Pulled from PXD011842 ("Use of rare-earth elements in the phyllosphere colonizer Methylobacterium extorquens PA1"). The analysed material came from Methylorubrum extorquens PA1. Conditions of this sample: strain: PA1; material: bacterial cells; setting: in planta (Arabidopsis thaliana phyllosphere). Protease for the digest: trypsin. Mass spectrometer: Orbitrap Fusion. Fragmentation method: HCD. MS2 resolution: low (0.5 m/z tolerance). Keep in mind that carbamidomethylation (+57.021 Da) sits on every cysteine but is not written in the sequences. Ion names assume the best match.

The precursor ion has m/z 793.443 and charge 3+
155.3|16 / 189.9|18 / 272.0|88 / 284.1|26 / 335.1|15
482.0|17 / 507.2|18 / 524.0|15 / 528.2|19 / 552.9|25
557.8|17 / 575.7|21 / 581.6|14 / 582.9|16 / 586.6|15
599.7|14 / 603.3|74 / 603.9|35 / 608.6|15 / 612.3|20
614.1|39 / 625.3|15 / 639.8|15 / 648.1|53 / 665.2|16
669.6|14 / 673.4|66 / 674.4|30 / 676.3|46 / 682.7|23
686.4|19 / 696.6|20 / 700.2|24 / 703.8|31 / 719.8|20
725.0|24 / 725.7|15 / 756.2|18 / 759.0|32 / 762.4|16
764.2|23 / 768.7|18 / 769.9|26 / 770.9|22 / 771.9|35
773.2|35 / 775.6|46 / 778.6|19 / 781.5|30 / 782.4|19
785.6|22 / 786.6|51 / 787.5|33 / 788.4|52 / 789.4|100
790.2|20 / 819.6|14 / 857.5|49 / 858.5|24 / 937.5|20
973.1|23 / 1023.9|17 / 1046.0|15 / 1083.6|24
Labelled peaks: 272.0: y2, 284.1: b3, 612.3: b14++ or a7, 648.1: b15++, 673.4: y6, 674.4: y6 13C, 786.6: y7, 787.5: y7 13C, 857.5: y8, 858.5: y8 13C, 1083.6: y10
Match: VLALGADAVAIGTAALIALGDNDPR at M+1, highly likely, 90%
Mods: none | Explained intensity: 26% | Bonds covered: 6 of 24 | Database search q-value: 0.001 | Observed mass: 2377.307 Da (M+1 peak) | Stretches of unproven order: V1-A3, L4-A15, G20-D23, P24-R25